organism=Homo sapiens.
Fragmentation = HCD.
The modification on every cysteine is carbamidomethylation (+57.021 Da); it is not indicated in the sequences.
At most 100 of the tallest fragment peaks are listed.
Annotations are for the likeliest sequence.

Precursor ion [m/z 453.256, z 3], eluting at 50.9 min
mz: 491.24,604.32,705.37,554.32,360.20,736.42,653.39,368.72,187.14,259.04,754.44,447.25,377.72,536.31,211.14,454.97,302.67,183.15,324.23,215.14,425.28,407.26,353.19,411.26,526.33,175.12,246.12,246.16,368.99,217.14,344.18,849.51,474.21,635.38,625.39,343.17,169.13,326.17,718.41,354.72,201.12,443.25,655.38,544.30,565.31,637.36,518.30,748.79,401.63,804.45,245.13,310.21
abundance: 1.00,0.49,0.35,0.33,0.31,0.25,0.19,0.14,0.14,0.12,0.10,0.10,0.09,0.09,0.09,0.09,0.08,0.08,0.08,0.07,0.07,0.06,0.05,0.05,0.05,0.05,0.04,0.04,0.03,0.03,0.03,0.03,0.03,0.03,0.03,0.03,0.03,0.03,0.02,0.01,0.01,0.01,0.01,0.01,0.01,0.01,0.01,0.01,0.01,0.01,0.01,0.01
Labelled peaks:
mz,ion
175.12,y1
183.15,a2
187.14,int. LT-CO
201.12,int. VT
211.14,b2
215.14,int. LT
217.14,int. LM-CO
245.13,int. LM
246.12,y4(2+)
246.16,y2
302.67,y5(2+)
324.23,b3
343.17,y3-NH3
344.18,y6-H2O(2+)
353.19,y6(2+)
360.20,y3
407.26,b4-H2O
425.28,b4
443.25,int. LTEV
447.25,p-H2O(3+)
474.21,y4-NH3
491.24,y4
526.33,a5
536.31,b5-H2O
554.32,b5
565.31,y10-H2O(2+)
604.32,y5
625.39,a6
635.38,b6-H2O
653.39,b6
705.37,y6
736.42,b7-H2O
754.44,b7
849.51,b8-H2O
Peptide call: PILTEVTLMNAR [99%]
Theoretical neutral mass: 1356.7435 Da
Bond coverage: 10 of 11
Protein: Conserved oligomeric Golgi complex subunit 4 (COG4, Q9H9E3)
Residues: 354-365
Protein's organism: Homo sapiens